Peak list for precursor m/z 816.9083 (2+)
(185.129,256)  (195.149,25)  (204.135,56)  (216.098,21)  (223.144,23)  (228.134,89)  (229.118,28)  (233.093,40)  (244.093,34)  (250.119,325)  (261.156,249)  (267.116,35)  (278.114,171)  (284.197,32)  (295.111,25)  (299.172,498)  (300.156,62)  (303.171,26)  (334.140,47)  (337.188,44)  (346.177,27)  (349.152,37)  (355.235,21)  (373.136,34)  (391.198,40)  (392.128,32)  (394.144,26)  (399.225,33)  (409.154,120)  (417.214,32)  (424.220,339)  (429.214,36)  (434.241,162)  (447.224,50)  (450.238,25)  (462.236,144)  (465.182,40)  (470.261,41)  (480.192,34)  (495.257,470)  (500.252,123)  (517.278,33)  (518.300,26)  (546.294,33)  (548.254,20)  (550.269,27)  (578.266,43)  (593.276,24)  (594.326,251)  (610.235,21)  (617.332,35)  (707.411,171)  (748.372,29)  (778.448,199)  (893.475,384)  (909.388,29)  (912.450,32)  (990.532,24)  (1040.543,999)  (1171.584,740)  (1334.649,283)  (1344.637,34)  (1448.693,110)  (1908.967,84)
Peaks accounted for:
* 204.135 = y2 +GK
* 261.156 = y3 +G
* 424.220 = y4 +Y
* 495.257 = y5 +A
* 594.326 = y6 +V
* 707.411 = y7 +L
* 778.448 = y8 +A
* 893.475 = y9 +D
* 1040.543 = y10 +F
* 1171.584 = y11 +M
* 1334.649 = y12 +Y
* 1448.693 = y13 +N
* 185.129 = b2 +AL
* 299.172 = b3 +N
* 462.236 = b4 +Y
* 593.276 = b5 +M
* 909.388 = b8-NH3
* 434.241 = a4
* 228.134 = LN internal
* 250.119 = NY-CO internal
* 267.116 = YM-CO internal
* 278.114 = NY internal
* 284.197 = ALV internal
* 295.111 = YM internal
* 300.156 = DAL internal
* 334.140 = FDA internal
* 349.152 = AYGG internal
* 355.235 = ALVA internal
* 391.198 = LNY internal
* 394.144 = MFD internal
* 399.225 = DALV internal
* 409.154 = NYM internal
* 447.224 = FDAL internal
* 465.182 = MFDA internal
Call: ALNYMFDALVAYGGK
Match confidence: 0.99
PTMs: none; Theoretical neutral mass: 1631.8018 Da; Mass error: +0.2 ppm; Matched intensity: 86%; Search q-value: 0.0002; Source protein: ADP-ribosylation factor guanine nucleotide-exchange factor SEC7 (SEC7, P11075); Position in protein: 1558-1572; Precursor neutral mass: 1631.802 Da; Order not shown by the fragments: A1-L2, G14-K15

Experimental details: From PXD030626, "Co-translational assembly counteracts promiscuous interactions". Organism: Saccharomyces cerevisiae. Recorded for this sample: material: affinity pull-down eluate. Digested with trypsin. The mass spectrometer used for acquisition was Orbitrap Fusion Lumos. The software merged each recognised isotope cluster into one peak at charge 1.